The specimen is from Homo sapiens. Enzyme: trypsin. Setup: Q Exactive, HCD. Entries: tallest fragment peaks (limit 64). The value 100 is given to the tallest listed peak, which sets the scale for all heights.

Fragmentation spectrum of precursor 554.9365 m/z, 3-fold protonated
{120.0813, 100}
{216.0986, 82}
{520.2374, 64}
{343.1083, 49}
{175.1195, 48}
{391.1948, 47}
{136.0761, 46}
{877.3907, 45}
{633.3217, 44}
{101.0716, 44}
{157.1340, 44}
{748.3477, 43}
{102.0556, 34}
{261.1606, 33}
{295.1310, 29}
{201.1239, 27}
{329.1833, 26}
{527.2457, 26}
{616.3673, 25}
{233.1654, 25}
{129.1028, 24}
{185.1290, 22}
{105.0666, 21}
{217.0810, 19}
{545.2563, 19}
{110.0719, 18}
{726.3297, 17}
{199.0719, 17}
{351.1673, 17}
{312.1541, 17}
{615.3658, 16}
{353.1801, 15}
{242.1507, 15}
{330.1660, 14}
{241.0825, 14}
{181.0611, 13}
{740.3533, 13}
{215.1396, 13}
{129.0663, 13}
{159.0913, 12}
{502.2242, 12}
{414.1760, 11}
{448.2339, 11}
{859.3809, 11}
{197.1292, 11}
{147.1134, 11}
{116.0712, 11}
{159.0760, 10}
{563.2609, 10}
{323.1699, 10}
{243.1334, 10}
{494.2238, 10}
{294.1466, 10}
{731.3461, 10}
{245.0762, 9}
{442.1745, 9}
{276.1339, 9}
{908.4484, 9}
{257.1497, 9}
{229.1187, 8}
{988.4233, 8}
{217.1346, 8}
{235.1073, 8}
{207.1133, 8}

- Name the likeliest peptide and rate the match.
  SQISELQEDLESER
ID confidence: confident, 99%

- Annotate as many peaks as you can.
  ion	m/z
b2	216.0986
y4	520.2374
y1	175.1195
y3	391.1948
y7	877.3907
y5	633.3217
imm Q	101.0716
y6	748.3477
imm E	102.0556
b3	329.1833
b5-H2O	527.2457
b5	545.2563
b2-NH3	199.0719
b3-NH3	312.1541
int(ISE)	330.1660
y4-H2O	502.2242
y7-H2O	859.3809
y8-H2O^2	494.2238
y8-NH3	988.4233

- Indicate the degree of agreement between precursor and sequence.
  Expected m/z 554.9321; deviation +8.0 ppm.

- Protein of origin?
  Myosin-9 (MYH9, P35579), residues 1111 to 1124.

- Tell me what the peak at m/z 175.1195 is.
  m/z 175.1195, ion y1, the last residue (R), charge 1+.